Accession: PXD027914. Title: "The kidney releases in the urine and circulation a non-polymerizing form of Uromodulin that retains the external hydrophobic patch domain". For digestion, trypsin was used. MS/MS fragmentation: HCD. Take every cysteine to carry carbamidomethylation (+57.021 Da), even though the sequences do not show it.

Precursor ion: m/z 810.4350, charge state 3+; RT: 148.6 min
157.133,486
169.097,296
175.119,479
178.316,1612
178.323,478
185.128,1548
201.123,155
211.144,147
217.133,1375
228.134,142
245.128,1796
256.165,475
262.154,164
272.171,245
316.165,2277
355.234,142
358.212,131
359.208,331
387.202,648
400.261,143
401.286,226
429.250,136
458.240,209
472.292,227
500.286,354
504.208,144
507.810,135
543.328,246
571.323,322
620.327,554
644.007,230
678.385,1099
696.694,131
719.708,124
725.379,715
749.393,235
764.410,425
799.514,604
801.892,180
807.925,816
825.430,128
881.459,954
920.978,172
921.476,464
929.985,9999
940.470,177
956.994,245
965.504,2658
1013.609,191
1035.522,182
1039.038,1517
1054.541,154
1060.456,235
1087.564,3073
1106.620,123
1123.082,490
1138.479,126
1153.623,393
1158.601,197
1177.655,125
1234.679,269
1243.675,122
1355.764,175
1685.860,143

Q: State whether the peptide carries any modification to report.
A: Negative.

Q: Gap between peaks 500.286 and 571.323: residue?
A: The residue matching the gap of 71.037 is alanine (A), residue mass 71.037.

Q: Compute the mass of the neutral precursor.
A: Neutral mass = 3 × (m/z − 1.00728) = 2428.283 Da.

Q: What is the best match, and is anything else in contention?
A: LAAPFAPFSGDLNDVDRLEIIR (confidence 0.99)

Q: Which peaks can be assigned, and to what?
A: 157.133 (a2), 169.097 (internal-AP), 175.119 (y1), 185.128 (b2), 217.133 (internal-PF-CO), 228.134 (internal-LN), 245.128 (internal-PF), 256.165 (b3), 316.165 (internal-APF), 387.202 (internal-AAPF), 400.261 (y6^2+), 401.286 (y3), 472.292 (a5), 500.286 (b5), 504.208 (internal-PFSGD), 543.328 (a6), 571.323 (b6), 678.385 (y11^2+), 725.379 (y19^3+), 764.410 (y13^2+), 799.514 (y6), 807.925 (y14^2+), 881.459 (y15^2+), 920.978 (y16-H2O^2+), 921.476 (y16-NH3^2+), 929.985 (y16^2+), 956.994 (y17-NH3^2+), 965.504 (y17^2+), 1013.609 (y8), 1039.038 (y18^2+), 1087.564 (y19^2+), 1123.082 (y20^2+), 1158.601 (y21^2+), 1355.764 (y11)